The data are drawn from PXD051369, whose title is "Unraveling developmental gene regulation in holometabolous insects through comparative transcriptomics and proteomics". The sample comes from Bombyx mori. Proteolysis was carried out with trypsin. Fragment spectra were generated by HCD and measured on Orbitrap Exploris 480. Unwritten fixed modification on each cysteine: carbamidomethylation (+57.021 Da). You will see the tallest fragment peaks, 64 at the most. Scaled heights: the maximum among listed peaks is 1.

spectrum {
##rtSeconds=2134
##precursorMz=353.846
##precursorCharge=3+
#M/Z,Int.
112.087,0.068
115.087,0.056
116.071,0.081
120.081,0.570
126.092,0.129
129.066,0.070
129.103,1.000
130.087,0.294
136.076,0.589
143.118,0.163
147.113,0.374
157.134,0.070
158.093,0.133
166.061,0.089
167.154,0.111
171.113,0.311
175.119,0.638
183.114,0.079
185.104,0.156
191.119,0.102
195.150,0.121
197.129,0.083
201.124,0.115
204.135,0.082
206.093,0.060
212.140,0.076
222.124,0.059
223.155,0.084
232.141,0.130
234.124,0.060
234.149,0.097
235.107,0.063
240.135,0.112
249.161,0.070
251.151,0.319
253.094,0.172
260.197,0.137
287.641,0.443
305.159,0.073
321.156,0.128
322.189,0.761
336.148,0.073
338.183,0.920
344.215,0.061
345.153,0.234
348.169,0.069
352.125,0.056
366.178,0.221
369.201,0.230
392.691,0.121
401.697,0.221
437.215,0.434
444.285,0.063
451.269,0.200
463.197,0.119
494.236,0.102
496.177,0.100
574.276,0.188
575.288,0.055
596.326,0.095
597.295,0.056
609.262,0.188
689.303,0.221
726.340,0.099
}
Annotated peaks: y1 175.119, y2 338.183, y3 451.269, b2 251.151, b3 366.178, b4 437.215, b5 494.236, b6 609.262, y1-NH3 158.093, y2-NH3 321.156, a2 223.155, precursor-NH3+++ 348.169, imm(R-NH3) 112.087, imm(Y) 136.076
Candidate: LHDAGDIYR
Confidence in the match: 0.99
Lower-ranked matches: none
Mods: none; Intensity explained: 33%; Protein's organism: Bombyx mori; Neutral mass: 1058.516 Da; Order not shown by the fragments: L1-H2